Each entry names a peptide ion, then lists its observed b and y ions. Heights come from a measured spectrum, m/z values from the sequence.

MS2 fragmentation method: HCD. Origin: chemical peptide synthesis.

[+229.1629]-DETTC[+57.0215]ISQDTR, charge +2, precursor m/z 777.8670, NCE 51
276.167  100 y2
175.119  53 y1
345.197  45 b1
474.240  34 b2
575.287  22 b3
676.335  13 b4
836.366  6 b5
391.194  2 y3
606.284  2 y5
719.368  1 y6

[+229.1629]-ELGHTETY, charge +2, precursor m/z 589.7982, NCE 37
529.318  100 b3
333.692  47 b4^2
384.216  28 b5^2
666.377  24 b4
182.081  17 y1
359.213  16 b1
472.297  16 b2
448.737  13 b6^2
283.129  12 y2
767.425  4 b5
896.468  3 b6
499.261  2 b7^2

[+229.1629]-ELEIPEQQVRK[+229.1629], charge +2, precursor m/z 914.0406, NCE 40
601.339  100 b3
359.213  53 b1
1113.658  47 y7
472.297  28 b2
714.424  26 b4
376.276  23 y1
1226.742  15 y8
887.562  13 y5
1468.869  9 y10
1355.784  7 y9
557.333  6 y7^2
940.519  5 b6
532.377  3 y2
613.875  3 y8^2
631.445  3 y3
759.504  3 y4
1016.605  3 y6
734.938  2 y10^2
1068.578  2 b7
1196.636  2 b8
1295.704  2 b9
726.406  1 b10^2
811.476  1 b5

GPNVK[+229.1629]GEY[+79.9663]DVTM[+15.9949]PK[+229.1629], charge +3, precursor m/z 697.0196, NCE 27
473.328  100 y2
721.412  29 y4
684.824  23 b10^2
808.865  19 b12^2
620.364  18 y3
376.276  14 y1
635.289  13 b9^2
310.686  12 y3^2
735.347  12 b11^2
725.451  10 b5
361.209  8 y4^2
577.776  8 b8^2
861.433  8 y10^2
363.229  5 b5^2
910.967  5 y11^2
935.507  5 y6
967.989  5 y12^2
269.124  3 b3
368.193  3 b4

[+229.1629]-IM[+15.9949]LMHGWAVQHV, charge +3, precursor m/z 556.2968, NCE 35
593.309  100 b8^2
255.145  76 y2
464.751  55 b6^2
734.414  45 b4
603.374  43 b3
557.791  37 b7^2
436.240  30 b5^2
490.290  28 b2
642.843  27 b9^2
796.410  24 y7
706.873  23 b10^2
343.254  19 b1
553.309  14 y5
467.238  9 y8^2
118.086  7 y1

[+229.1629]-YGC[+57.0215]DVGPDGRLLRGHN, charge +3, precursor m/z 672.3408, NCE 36
725.313  100 b4
461.770  81 y8^2
645.855  51 y12^2
1093.482  26 b8
824.381  15 b5
393.234  13 b1
881.402  13 b6
327.141  8 y3
450.255  8 b2
610.286  8 b3
653.806  7 b10^2
709.410  7 y6
133.061  6 y1
596.326  5 y5
873.451  5 b14^2
519.284  4 y9^2
811.894  4 y15^2
483.242  3 y4
844.941  2 b13^2

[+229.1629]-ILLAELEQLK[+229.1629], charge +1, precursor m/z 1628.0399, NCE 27
1252.771  100 b9
1139.687  59 b8
617.418  49 y3
376.276  47 y1
1011.629  47 b7
489.360  31 y2
882.586  28 b6
769.502  25 b5
988.588  25 y6
746.461  22 y4
859.545  21 y5
1059.625  12 y7
1285.793  12 y9

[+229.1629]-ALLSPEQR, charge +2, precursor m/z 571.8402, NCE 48
301.207  100 b1
414.291  96 b2
303.178  80 y2
175.119  69 y1
527.375  56 b3
614.407  41 b4
529.273  15 y4
616.305  10 y5
729.389  6 y6
842.473  6 y7
840.503  3 b6
432.220  1 y3